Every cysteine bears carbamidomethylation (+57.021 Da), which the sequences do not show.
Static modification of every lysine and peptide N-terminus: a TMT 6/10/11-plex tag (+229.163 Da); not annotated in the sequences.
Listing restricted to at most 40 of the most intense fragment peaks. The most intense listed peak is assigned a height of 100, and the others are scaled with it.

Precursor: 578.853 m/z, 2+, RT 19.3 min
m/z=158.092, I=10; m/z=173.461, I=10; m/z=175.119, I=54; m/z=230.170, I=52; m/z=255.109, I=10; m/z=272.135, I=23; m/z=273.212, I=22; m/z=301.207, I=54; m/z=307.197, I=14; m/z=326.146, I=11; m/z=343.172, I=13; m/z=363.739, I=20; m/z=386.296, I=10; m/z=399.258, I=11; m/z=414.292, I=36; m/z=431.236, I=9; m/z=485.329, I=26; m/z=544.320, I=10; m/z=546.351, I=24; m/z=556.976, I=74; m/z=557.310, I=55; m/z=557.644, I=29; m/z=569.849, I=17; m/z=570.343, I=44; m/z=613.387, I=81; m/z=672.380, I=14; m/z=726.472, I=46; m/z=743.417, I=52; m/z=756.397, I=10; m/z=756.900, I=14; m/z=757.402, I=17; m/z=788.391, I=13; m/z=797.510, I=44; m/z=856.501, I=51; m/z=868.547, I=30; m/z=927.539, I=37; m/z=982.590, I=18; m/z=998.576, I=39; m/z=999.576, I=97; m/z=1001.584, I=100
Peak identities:
- y1, 175.119
- y4, 431.236
- y5, 544.320
- y6, 672.380
- y7, 743.417
- y8, 856.501
- b1, 301.207
- b2, 414.292
- b3, 485.329
- b4, 613.387
- b5, 726.472
- b6, 797.510
- b7, 868.547
- b8, 982.590
- y1-NH3, 158.092
- y2-NH3, 272.135
- y3-NH3, 343.172
- a1, 273.212
- a2, 386.296
- precursor-H2O++, 569.849
- precursor-NH3++, 570.343
- intact tag, 230.170
Call: AIAQLAANR
Match probability: 0.99
Elemental formula: C47[13C]4H90N15[15N]O14; Calculated mass: 1155.6927 Da; Matched intensity: 55%; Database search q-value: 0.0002; Organism: Homo sapiens; Neutral mass: 1155.691 Da; Stretches of unproven order: none

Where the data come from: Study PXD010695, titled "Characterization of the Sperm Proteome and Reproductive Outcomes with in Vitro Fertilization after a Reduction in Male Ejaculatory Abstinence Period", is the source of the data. Biological source: Homo sapiens. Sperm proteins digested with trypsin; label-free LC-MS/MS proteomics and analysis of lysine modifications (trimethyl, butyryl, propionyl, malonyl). Recorded for this sample: material: sperm from semen; clinical group: normal. Digested with trypsin. Peptides were fragmented with HCD and the spectra were recorded on Orbitrap Fusion.